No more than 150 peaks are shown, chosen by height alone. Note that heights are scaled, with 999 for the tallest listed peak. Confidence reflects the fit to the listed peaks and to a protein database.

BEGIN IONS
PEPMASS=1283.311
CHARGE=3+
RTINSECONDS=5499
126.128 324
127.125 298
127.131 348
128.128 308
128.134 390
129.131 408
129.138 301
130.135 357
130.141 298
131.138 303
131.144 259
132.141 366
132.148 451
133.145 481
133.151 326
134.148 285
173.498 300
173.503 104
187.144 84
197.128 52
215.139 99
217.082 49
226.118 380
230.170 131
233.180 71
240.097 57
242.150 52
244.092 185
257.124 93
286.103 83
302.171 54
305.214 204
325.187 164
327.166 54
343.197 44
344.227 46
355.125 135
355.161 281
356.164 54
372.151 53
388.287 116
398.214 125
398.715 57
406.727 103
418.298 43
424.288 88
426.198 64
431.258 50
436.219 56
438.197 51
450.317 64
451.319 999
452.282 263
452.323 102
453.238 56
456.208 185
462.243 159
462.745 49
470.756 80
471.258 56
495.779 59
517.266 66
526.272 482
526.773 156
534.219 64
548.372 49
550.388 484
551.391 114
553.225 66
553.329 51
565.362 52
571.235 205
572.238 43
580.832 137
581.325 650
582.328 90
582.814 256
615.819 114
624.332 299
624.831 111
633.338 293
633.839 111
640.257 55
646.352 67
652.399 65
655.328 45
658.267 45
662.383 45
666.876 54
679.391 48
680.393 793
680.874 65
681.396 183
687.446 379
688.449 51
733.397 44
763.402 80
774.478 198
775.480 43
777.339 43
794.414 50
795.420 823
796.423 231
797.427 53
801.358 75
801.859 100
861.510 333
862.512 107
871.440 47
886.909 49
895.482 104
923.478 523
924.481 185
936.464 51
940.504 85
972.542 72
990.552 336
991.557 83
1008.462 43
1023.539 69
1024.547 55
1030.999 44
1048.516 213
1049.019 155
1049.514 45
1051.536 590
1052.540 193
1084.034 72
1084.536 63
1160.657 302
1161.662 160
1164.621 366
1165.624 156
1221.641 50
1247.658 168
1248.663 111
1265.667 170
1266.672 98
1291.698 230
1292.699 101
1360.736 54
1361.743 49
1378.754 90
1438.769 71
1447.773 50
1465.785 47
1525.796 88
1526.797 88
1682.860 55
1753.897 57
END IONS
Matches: {"(+304.21)-FEVDQQLTLSSEAPQETDSFMGIESSHVK(+304.21)": 0.99}
Chemical formula: C155[13C]14H265N37[15N]4O58S
Bonds covered: 23 of 28
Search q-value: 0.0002
Organism: Rattus norvegicus
Order not fixed by the main ion series: S11-E12, P14-E16, T17-D18, G22-I23
Ion assignments:
reporter ion	126.128
reporter ion	127.125
reporter ion	127.131
reporter ion	128.128
reporter ion	128.134
reporter ion	129.131
reporter ion	129.138
reporter ion	130.135
reporter ion	130.141
reporter ion	131.138
reporter ion	131.144
reporter ion	132.141
reporter ion	132.148
reporter ion	133.145
reporter ion	133.151
reporter ion	134.148
LT-CO internal	187.144
LT-H2O internal	197.128
LT internal	215.139
SE internal	217.082
PQ internal	226.118
QL internal	242.150
DQ internal	244.092
QQ internal	257.124
TLS internal	302.171
intact tag	305.214
QLT-H2O internal	325.187
QLT internal	343.197
y3++	344.227
PQE internal	355.161
PQE internal isotope	356.164
DQQ internal	372.151
a1	424.288
EAPQ internal	426.198
y5++	431.258
y1	451.319
b1	452.282
y1 isotope	452.323
PQET internal	456.208
QQLT internal	471.258
y6++	495.779
y2	550.388
y2 isotope	551.391
a2	553.329
PQETD internal	571.235
PQETD internal isotope	572.238
y8++	580.832
b2	581.325
b2 isotope	582.328
y9++	646.352
a3	652.399
PQETDS internal	658.267
b3-H2O	662.383
b3	680.393
b3 isotope	681.396
y3	687.446
y3 isotope	688.449
y11++	763.402
y4	774.478
y4 isotope	775.480
b4	795.420
b4 isotope	796.423
b4 2nd isotope	797.427
y5	861.510
y5 isotope	862.512
y13++	871.440
a5	895.482
b5	923.478
b5 isotope	924.481
y6-H2O	972.542
y6	990.552
y6 isotope	991.557
a6	1023.539
a6 isotope	1024.547
y16++	1048.516
y16++ isotope	1049.019
y16++ 2nd isotope	1049.514
b6	1051.536
b6 isotope	1052.540
y17++	1084.034
y17++ isotope	1084.536
y8	1160.657
y8 isotope	1161.662
b7	1164.621
b7 isotope	1165.624
b8-H2O	1247.658
b8-H2O isotope	1248.663
b8	1265.667
b8 isotope	1266.672
y9	1291.698
y9 isotope	1292.699
b9-H2O	1360.736
b9-H2O isotope	1361.743
b9	1378.754
y10	1438.769
b10-H2O	1447.773
b10	1465.785
y11	1525.796
y11 isotope	1526.797

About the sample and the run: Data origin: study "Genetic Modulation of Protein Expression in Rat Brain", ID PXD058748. Sample: Rattus norvegicus. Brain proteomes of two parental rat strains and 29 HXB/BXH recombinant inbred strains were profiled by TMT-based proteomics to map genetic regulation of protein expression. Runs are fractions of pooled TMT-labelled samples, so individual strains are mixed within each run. Experimental condition: material: whole brain. Protein digestion was performed with trypsin. Data were collected with HCD fragmentation on Orbitrap Fusion.